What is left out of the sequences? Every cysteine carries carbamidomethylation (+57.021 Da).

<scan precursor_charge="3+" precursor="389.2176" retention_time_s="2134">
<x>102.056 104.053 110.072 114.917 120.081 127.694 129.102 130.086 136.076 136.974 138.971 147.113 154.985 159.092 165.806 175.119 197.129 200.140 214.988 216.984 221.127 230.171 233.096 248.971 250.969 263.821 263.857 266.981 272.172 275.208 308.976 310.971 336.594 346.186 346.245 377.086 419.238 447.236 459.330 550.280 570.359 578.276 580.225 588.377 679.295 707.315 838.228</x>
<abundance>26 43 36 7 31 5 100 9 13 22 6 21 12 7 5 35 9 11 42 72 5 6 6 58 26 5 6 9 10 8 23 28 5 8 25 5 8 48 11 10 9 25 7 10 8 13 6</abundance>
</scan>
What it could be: {"[+42.0106]-RFTMELAKK": "80%", "something unlisted": "20%"}
Measured neutral mass: 1164.631 Da
Peak labels: 147.113: y1, 275.208: y2, 346.245: y3, 459.330: y4, 230.171: y4++, 588.377: y5, 346.186: b2, 447.236: b3, 578.276: b4, 707.315: b5, 129.102: y1-H2O, 130.086: y1-NH3, 570.359: y5-H2O, 419.238: a3, 550.280: a4, 102.056: imm E, 104.053: imm M, 120.081: imm F

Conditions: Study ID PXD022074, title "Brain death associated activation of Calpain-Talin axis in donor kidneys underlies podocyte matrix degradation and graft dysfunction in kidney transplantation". The biological source of the sample is Homo sapiens. Sample details: run type: fraction series; material: kidney cortex biopsy, pooled; fraction: gel slice 13. Cleaved with trypsin. The mass spectrometer used for acquisition was Q Exactive HF.